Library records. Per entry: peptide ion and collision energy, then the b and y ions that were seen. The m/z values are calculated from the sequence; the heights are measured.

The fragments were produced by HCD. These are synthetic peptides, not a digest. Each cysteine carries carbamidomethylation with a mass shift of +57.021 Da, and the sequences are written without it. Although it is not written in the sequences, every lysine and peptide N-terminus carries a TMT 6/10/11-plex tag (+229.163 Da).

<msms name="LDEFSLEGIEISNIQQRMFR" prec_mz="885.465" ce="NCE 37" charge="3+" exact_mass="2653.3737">
<mzs>175.119 322.187 343.254 453.228 458.281 587.324 590.306 646.848 711.370 734.392 796.422 821.424 860.944 934.508 1063.551 1099.057 1101.584 1120.572 1179.605 1240.638</mzs>
<intensities>100 15 43 26 91 51 14 64 14 53 98 81 13 39 51 45 10 86 19 21</intensities>
<ann>"y1" "y2" "b1" "y3" "b2" "b3" "y9 2+" "y10 2+" "y11 2+" "b4" "y13 2+" "b5" "y14 2+" "b6" "b7" "y18 2+" "b17 2+" "b8" "y9" "b19 2+"</ann>
</msms>

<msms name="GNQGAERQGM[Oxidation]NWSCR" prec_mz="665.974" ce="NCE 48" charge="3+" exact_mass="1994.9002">
<mzs>168.078 175.119 287.192 335.150 401.235 422.182 471.751 529.293 535.781 564.291 586.315 608.261 637.809 657.352 722.304 734.314 786.394 942.495</mzs>
<intensities>4 100 30 35 61 40 26 35 3 12 73 23 2 48 25 1 30 2</intensities>
<ann>"y2 2+" "y1" "b1" "y2" "b2" "y3" "b7 2+" "b3" "b8 2+" "b9 2+" "b4" "y4" "b10 2+" "b5" "y5" "y12 2+" "b6" "b7"</ann>
</msms>

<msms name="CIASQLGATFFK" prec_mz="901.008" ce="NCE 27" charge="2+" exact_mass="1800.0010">
<mzs>376.276 390.201 503.285 523.344 574.322 661.354 670.413 771.460 789.413 842.497 899.519 902.497 959.518 1012.603 1030.555 1131.603 1140.661 1227.693 1278.671 1298.731 1411.815 1425.740</mzs>
<intensities>56 54 61 43 59 23 31 41 47 17 100 77 19 41 25 16 15 31 7 28 10 10</intensities>
<ann>"y1" "b1" "b2" "y2" "b3" "b4" "y3" "y4" "b5" "y5" "y6" "b6" "b7" "y7" "b8" "b9" "y8" "y9" "b10" "y10" "y11" "b11"</ann>
</msms>

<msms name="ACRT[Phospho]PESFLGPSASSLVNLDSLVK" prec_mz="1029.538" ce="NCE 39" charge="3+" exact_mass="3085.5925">
<mzs>301.207 376.276 399.680 461.238 475.344 512.728 588.428 617.339 675.460 686.320 714.831 790.487 806.873 903.571 1017.614 1116.683 1229.767 1403.831 1428.654</mzs>
<intensities>10 100 6 3 46 5 16 5 52 6 5 34 3 16 22 9 3 4 2</intensities>
<ann>"b1" "y1" "b4 2+" "b2" "y2" "b6 2+" "y3" "b3" "y4" "b9 2+" "b10 2+" "y5" "b12 2+" "y6" "y7" "y8" "y9" "y11" "b10"</ann>
</msms>